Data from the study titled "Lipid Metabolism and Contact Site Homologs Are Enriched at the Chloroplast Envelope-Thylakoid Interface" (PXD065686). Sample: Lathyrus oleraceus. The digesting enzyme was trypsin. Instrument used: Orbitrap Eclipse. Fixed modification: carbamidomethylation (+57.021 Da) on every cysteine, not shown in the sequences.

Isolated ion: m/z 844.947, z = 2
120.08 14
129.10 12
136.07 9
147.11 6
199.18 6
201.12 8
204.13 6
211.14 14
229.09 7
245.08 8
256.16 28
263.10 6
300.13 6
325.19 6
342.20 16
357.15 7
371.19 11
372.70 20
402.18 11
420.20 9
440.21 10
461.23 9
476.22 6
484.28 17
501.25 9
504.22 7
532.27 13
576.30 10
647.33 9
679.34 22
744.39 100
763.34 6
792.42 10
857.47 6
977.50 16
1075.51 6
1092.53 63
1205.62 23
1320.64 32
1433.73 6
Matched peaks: 147.11 y1, 204.13 y2, 461.23 y4, 532.27 y5, 679.34 y6, 792.42 y7, 977.50 y9, 1092.53 y10, 1205.62 y11, 1320.64 y12, 1433.73 y13, 256.16 b3, 484.28 b5, 129.10 y1-18, 1075.51 y10-17, 342.20 internal LLD, 120.08 imm(F)
Best match: AALLDIN(deam)GQIFAEQGK (firm, 99%)
Monoisotopic mass: 1687.8781 Da; Share of listed intensity explained: 51%; Cleavages seen: 11 of 15; Precursor neutral mass: 1687.879 Da